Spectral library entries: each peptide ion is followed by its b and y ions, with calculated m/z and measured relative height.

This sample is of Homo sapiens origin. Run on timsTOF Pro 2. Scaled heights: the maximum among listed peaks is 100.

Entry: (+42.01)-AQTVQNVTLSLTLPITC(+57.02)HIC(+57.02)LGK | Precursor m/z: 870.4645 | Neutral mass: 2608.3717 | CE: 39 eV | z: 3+
MZ|abundance %|label
343.161|91|b3
570.288|57|b5
590.333|42|y5
599.807|53|y10²⁺
656.349|37|y11²⁺
684.331|35|b6
706.873|56|y12²⁺
763.415|47|y13²⁺
783.400|28|b7
913.997|100|y16²⁺
963.531|29|y17²⁺
997.531|52|b9
1020.553|31|y18²⁺
1084.563|89|b10
1084.582|88|y19²⁺
1134.116|56|y20²⁺
1198.607|31|y10
1248.669|63|y22²⁺
1311.691|36|y11
1412.739|25|y12
$$$$

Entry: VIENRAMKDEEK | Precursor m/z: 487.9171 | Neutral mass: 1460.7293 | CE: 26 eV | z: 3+
MZ|abundance %|label
342.195|32|b6²⁺
520.225|17|y4
560.774|27|y9²⁺
593.798|15|b10²⁺
612.346|16|b5
625.296|100|y10²⁺
648.320|18|y5
681.838|37|y11²⁺
683.383|15|b6
814.424|9|b7
$$$$

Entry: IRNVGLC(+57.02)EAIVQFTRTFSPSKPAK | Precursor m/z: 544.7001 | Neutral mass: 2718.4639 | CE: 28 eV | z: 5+
MZ|abundance %|label
270.666|76|b5²⁺
384.235|64|b3
540.325|49|b5
627.382|53|y6
653.409|40|b6
714.414|32|y7
747.907|59|y13²⁺
797.441|46|y14²⁺
813.440|42|b7
889.502|60|y16²⁺
962.531|100|y9
$$$$

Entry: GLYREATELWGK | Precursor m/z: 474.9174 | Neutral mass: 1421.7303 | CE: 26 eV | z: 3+
MZ|abundance %|label
367.198|100|y6²⁺
390.214|38|y3
467.237|16|y8²⁺
503.298|23|y4
619.320|39|b5
626.820|38|y10²⁺
632.340|38|y5
690.357|15|b6
733.388|30|y6
791.405|21|b7
920.447|23|b8
$$$$

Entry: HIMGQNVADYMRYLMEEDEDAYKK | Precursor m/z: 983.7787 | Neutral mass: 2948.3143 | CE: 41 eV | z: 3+
MZ|abundance %|label
382.191|47|b3
509.308|66|y4
753.378|53|y6
790.361|38|b13²⁺
851.419|30|b8
966.446|60|b9
976.944|100|b16²⁺
1192.033|59|y19²⁺
1221.014|28|b20²⁺
1256.062|29|y20²⁺
1257.530|85|y10
1284.573|23|y21²⁺
1350.093|85|y22²⁺
1406.635|35|y23²⁺
$$$$

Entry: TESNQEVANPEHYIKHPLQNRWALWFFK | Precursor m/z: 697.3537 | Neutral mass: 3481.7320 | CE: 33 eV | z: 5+
MZ|abundance %|label
441.250|66|y3
560.231|67|b5
698.370|33|y10²⁺
740.413|47|y5
754.912|100|y11²⁺
788.342|73|b7
803.438|88|y12²⁺
859.379|54|b8
871.968|98|y13²⁺
992.557|53|y15²⁺
997.529|62|y7
1074.089|100|y16²⁺
1108.540|70|b19²⁺
1142.618|79|y17²⁺
1312.687|7|y20²⁺
$$$$

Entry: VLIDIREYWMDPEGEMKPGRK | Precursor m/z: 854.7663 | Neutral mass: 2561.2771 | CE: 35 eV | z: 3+
MZ|abundance %|label
441.271|27|b4
451.747|28|y8²⁺
457.288|12|y4
564.795|100|y10²⁺
716.424|31|y6
717.858|60|b11²⁺
839.499|25|b7
859.416|17|b14²⁺
902.488|39|y8
1002.562|25|b8
1031.530|20|y9
1053.505|23|b17²⁺
1119.028|38|y18²⁺
1128.583|13|y10
1175.570|21|y19²⁺
1188.641|30|b9
1243.610|23|y11
1434.709|14|b11
$$$$

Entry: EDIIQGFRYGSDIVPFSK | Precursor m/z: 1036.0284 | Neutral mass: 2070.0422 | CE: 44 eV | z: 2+
MZ|abundance %|label
358.161|61|b3
381.213|73|y3
471.245|100|b4
478.266|85|y4
1381.638|83|b12
$$$$

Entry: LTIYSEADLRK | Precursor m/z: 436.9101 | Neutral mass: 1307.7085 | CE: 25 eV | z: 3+
MZ|abundance %|label
366.206|45|y6²⁺
409.722|100|y7²⁺
416.298|11|y3
491.254|74|y8²⁺
531.325|42|y4
547.796|76|y9²⁺
598.320|58|y10²⁺
602.362|55|y5
731.405|45|y6
818.437|73|y7
981.500|68|y8
$$$$

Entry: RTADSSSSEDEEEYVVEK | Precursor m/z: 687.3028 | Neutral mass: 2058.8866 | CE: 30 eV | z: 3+
MZ|abundance %|label
375.224|46|y3
444.220|34|b4
461.199|53|b9²⁺
474.292|100|y4
518.713|10|b10²⁺
570.259|48|y9²⁺
583.234|47|b11²⁺
618.284|75|b6
634.780|76|y10²⁺
637.356|54|y5
647.755|79|b12²⁺
705.316|37|b7
712.276|58|b13²⁺
766.398|83|y6
792.348|48|b8
843.342|60|b15²⁺
895.441|69|y7
921.391|38|b9
1024.483|77|y8
1036.418|24|b10
1139.510|77|y9
1165.460|10|b11
1268.553|25|y10
1423.546|10|b13
$$$$

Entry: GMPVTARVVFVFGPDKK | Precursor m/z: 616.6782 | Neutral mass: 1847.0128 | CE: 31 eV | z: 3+
MZ|abundance %|label
275.208|74|y2
456.260|40|b9²⁺
487.287|46|y4
544.309|44|y5
681.898|43|y12²⁺
691.377|59|y6
713.376|17|b7
732.422|50|y13²⁺
781.956|59|y14²⁺
790.446|48|y7
812.445|25|b8
830.483|100|y15²⁺
911.513|44|b9
937.514|20|y8
1058.582|38|b10
1135.651|39|y10
$$$$